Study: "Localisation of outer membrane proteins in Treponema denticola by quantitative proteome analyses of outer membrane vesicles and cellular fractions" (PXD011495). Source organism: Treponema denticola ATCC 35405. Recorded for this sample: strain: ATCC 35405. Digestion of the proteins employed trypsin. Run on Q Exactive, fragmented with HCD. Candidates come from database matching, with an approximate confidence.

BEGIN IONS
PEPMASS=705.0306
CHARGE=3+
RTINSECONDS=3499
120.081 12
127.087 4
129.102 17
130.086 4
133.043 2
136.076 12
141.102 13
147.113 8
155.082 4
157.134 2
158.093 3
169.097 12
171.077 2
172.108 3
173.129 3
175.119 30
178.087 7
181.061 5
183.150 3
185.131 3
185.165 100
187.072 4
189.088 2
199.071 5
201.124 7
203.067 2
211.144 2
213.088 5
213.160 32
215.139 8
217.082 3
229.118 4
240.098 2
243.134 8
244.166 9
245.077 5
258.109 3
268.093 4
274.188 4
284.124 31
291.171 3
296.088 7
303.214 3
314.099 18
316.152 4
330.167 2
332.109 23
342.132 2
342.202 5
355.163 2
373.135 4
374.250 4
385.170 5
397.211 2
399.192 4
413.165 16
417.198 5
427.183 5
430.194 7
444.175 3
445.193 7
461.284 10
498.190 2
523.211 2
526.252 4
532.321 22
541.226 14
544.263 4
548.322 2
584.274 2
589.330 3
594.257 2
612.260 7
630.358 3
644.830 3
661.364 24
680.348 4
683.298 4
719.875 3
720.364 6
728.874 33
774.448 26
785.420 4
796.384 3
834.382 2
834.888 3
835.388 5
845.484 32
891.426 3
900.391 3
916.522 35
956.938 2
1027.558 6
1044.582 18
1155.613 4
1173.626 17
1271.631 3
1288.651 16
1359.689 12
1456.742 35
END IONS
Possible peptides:
1. VIESDLPADEQAALEASAKR (99%)
Mods: none
Molecular formula: C89H149N25O34
Precursor mass error: +0.0 ppm
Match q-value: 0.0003
From protein: L-lactate dehydrogenase (ldh, P62056)
Organism: Treponema denticola
Measured neutral mass: 2112.070 Da
Order taken from the database: V1-I2, S4-D5
Peak identities:
int. PA-CO 141.102
y1-NH3 158.093
int. PA 169.097
y1 175.119
int. LP-CO 183.150
a2 185.165
int. AD 187.072
int. ES-CO 189.088
int. ES-H2O 199.071
int. DL-CO 201.124
int. SD 203.067
int. LP 211.144
b2 213.160
int. IE-CO 215.139
int. ES 217.082
int. DL 229.118
int. EQ-H2O 240.098
int. IE 243.134
int. DE 245.077
int. EQ 258.109
int. PAD 284.124
y2 303.214
int. ESD-H2O 314.099
int. SDL 316.152
int. IES 330.167
int. ESD 332.109
b3 342.202
int. DEQ 373.135
y3 374.250
int. DLPA 397.211
int. PADE 413.165
int. ADEQ 444.175
int. IESD 445.193
y4 461.284
b5-H2O 526.252
y5 532.321
int. PADEQ 541.226
b5 544.263
int. PADEQA 612.260
y12(2+) 644.830
y6 661.364
y13(2+) 680.348
y14-H2O(2+) 719.875
y14-NH3(2+) 720.364
y14(2+) 728.874
y7 774.448
y15(2+) 785.420
y8 845.484
y9 916.522
y10-NH3 1027.558
y10 1044.582
y11-H2O 1155.613
y11 1173.626
y12-NH3 1271.631
y12 1288.651
y13 1359.689
y14 1456.742